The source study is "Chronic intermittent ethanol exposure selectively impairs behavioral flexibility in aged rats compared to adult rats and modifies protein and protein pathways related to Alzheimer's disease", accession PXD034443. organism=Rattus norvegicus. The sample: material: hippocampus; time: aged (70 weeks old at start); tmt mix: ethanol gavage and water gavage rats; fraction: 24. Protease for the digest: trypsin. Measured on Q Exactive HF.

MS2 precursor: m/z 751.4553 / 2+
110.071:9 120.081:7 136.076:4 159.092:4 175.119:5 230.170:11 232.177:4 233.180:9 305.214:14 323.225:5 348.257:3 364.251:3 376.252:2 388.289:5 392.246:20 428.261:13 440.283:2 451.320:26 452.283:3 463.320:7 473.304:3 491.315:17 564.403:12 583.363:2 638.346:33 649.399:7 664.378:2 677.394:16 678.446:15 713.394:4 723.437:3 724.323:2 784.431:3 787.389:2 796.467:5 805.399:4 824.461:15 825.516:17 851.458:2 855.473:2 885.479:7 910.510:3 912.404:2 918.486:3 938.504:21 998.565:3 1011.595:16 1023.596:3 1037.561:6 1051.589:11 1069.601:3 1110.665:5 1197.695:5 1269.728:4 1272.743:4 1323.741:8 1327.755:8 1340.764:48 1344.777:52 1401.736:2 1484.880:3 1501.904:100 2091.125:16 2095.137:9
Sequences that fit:
1. [TMTpro]-SVWFNLK[TMTpro] 99%
Explained intensity: 52%
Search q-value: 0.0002
Protein's organism: Rattus norvegicus
Measured neutral mass: 1500.896 Da
Residues whose order the peaks leave open: none
Interpreted peaks:
- 120.08: imm. F
- 159.09: imm. W
- 305.21: cleaved tag
- 364.25: a1
- 392.25: b1
- 451.32: y1
- 463.32: a2
- 473.30: b2-18
- 491.32: b2
- 564.40: y2
- 649.40: a3
- 677.39: b3
- 678.45: y3
- 796.47: a4
- 824.46: b4
- 825.52: y4
- 910.51: a5
- 938.50: b5
- 1011.60: y5
- 1023.60: a6
- 1051.59: b6
- 1110.67: y6
- 1501.90: precursor